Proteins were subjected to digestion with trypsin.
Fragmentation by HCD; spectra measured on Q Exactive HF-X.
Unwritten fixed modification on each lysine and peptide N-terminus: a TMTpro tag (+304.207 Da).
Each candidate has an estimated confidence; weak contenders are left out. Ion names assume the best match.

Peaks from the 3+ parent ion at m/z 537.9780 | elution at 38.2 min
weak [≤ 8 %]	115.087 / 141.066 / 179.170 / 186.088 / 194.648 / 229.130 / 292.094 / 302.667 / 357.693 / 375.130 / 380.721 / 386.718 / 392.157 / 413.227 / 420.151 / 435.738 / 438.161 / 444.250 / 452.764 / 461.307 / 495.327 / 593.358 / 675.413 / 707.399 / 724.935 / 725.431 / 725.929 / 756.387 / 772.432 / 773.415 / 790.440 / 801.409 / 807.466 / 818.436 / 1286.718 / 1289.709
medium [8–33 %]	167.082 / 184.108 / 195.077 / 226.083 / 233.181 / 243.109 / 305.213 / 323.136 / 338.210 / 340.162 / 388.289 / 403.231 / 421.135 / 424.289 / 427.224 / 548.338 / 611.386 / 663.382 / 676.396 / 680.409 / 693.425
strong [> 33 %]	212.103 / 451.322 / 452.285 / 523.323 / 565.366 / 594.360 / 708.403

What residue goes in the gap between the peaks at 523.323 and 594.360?
Subtraction gives 71.037, which matches the residue mass of alanine (A) (71.037).

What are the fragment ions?
451.322 (y1 +K), 565.366 (y2 +N), 693.425 (y3 +Q), 807.466 (y4 +N), 452.764 (y5 2+ +P), 452.285 (b1 +F), 523.323 (b2 +A), 594.360 (b3 +A), 708.403 (b4 +N), 548.338 (y2-NH3), 675.413 (y3-H2O), 676.396 (y3-NH3), 790.440 (y4-NH3), 444.250 (y5-NH3 2+), 424.289 (a1), 495.327 (a2), 680.409 (a4), 184.108 (int. NP-CO), 186.088 (int. AN), 212.103 (int. NP), 243.109 (int. NQ), 340.162 (int. PNQ), 305.213 (tag ion)

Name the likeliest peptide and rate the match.
FAANPNQNK
Estimated probability: 0.99
Could also be: none found

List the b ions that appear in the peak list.
b1, b2, b3 and b4.

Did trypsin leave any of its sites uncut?
Zero.

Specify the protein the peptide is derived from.
ELAV-like protein 1 (Elavl1, P70372), residues 183 to 191.

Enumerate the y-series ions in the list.
y1, y2, y3, y4 and y5.